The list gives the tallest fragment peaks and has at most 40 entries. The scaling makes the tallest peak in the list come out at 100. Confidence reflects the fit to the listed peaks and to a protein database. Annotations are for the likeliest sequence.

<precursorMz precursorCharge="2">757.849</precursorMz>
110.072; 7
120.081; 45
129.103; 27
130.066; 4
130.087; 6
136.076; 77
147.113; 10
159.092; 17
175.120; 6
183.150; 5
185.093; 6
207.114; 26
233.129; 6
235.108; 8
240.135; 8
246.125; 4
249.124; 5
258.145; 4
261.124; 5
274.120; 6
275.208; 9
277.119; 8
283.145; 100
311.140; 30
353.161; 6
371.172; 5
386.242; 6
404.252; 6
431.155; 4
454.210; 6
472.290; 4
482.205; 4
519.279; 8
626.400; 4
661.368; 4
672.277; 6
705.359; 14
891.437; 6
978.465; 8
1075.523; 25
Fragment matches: 120.081 is F immonium, 129.103 is y1-H2O+, 130.087 is y1-NH3+, 136.076 is Y immonium, 147.113 is y1+, 159.092 is W immonium, 185.093 is PS internal, 240.135 is EK-H2O internal, 246.125 is SW-CO internal, 249.124 is FE-CO internal, 258.145 is EK internal, 274.120 is SW internal, 275.208 is y2+, 277.119 is FE internal, 283.145 is a2+, 311.140 is b2+, 353.161 is PSW-H2O internal, 371.172 is PSW internal, 386.242 is y3-H2O+, 404.252 is y3+, 431.155 is WDE internal, 519.279 is y4+, 672.277 is PSWWD internal, 705.359 is y5+, 891.437 is y6+, 978.465 is y7+, 1075.523 is y8+
Rank 1: YFEPSWWDEKK - 0.99
Modifications: none | Molecular formula: C74H95N15O20

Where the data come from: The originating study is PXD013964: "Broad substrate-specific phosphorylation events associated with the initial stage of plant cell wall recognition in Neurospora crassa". The sample was taken from Neurospora crassa. The sample: strain: FGSC 2489; genotype: wild type; medium: Vogel's salts, pre-grown on 2% sucrose; treatment: cellobiose; dose: 0.5%; time: 2 minute. Digestion of the proteins employed trypsin. Spectra from Q Exactive.